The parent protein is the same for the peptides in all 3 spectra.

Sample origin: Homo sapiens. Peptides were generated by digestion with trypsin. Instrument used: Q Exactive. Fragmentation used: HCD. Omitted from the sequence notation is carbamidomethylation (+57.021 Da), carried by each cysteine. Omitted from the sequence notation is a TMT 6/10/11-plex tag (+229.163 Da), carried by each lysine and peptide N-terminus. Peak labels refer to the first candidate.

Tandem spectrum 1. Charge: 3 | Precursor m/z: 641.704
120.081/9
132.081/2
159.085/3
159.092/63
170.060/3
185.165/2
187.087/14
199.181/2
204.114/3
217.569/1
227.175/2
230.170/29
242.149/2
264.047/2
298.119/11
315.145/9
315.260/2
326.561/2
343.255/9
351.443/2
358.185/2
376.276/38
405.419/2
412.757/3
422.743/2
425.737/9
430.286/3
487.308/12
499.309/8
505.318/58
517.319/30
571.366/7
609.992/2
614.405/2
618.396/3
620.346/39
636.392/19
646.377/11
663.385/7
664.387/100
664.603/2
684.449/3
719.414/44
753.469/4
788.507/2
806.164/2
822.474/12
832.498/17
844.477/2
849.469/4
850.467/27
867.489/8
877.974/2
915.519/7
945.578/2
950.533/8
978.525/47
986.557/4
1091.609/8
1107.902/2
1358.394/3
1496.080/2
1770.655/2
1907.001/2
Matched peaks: Imm-F (120.081) | Imm-W (159.092) | int. LI-CO (199.181) | int. LI (227.175) | cleaved tag (230.170) | int. QL (242.149) | int. WQ (315.145) | a1 (315.260) | b1 (343.255) | y1 (376.276) | b2 (430.286) | y2-H2O (487.308) | b3-H2O (499.309) | y2 (505.318) | b3 (517.319) | y3 (620.346) | a4 (636.392) | b4-H2O (646.377) | b4 (664.387) | y4 (719.414) | a5 (822.474) | y5 (832.498) | b5 (850.467) | y6 (945.578) | a6 (950.533) | b6 (978.525) | b7 (1091.609)
Proposed peptide: LSSFWQLIVDEK 99%

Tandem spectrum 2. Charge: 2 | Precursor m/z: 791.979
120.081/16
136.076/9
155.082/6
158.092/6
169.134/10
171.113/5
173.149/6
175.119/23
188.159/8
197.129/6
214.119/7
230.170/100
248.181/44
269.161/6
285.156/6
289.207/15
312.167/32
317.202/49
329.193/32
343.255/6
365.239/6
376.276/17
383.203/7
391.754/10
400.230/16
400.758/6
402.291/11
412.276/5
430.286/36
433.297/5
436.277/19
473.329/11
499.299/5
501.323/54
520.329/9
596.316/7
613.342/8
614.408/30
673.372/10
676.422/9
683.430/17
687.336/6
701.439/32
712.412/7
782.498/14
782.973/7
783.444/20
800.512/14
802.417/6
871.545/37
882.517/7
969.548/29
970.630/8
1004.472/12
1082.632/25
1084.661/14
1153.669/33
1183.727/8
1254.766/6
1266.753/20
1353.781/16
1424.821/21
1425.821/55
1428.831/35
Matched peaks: int. PG (155.082) | y1-NH3 (158.092) | int. VA (171.113) | y1 (175.119) | int. VN (214.119) | cleaved tag (230.170) | int. AVN (285.156) | a1 (289.207) | y3-NH3 (312.167) | b1 (317.202) | y3 (329.193) | y4-NH3 (383.203) | y4 (400.230) | a2 (402.291) | b2-H2O (412.276) | b2 (430.286) | a3 (473.329) | y5 (499.299) | b3 (501.323) | y6-NH3 (596.316) | y6 (613.342) | b4 (614.408) | b5-H2O (683.430) | b5 (701.439) | y7 (712.412) | b6-H2O (782.498) | prec-H2O++ (782.973) | y8 (783.444) | b6 (800.512) | b7 (871.545) | y9 (882.517) | y10 (969.548) | y11 (1082.632) | b9 (1084.661) | y12 (1153.669) | b10 (1183.727) | b11 (1254.766) | y13 (1266.753)
Proposed peptide: SLALSVAVNVAPGR 99%

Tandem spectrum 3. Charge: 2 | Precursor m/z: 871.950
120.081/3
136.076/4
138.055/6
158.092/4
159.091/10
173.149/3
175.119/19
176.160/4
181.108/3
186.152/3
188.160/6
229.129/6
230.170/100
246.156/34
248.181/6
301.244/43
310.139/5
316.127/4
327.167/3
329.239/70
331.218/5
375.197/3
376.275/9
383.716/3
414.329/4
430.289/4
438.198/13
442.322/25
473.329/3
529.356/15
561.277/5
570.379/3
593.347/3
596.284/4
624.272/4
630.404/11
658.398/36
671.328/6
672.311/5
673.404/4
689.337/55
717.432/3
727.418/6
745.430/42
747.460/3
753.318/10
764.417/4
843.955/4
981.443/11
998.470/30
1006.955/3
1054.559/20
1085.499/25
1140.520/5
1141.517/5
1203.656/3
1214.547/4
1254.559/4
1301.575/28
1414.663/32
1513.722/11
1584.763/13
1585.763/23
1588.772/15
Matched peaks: y1-NH3 (158.092) | Imm-W (159.091) | y1 (175.119) | y2-NH3 (229.129) | cleaved tag (230.170) | y2 (246.156) | a1 (301.244) | int. PPD (310.139) | int. WE (316.127) | b1 (329.239) | y3 (375.197) | a2 (414.329) | int. PPDQ (438.198) | b2 (442.322) | b3 (529.356) | y4 (561.277) | a4 (630.404) | b4 (658.398) | y5-H2O (671.328) | y5-NH3 (672.311) | y5 (689.337) | a5 (717.432) | b5-H2O (727.418) | b5 (745.430) | int. PPDQWE (753.318) | y8-NH3 (981.443) | y8 (998.470) | b8 (1054.559) | y9 (1085.499) | y10 (1214.547) | y11 (1301.575) | y12 (1414.663)
Proposed peptide: VISESPPDQWEAR 99%

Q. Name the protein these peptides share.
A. Stalled ribosome sensor GCN1 (GCN1, Q92616).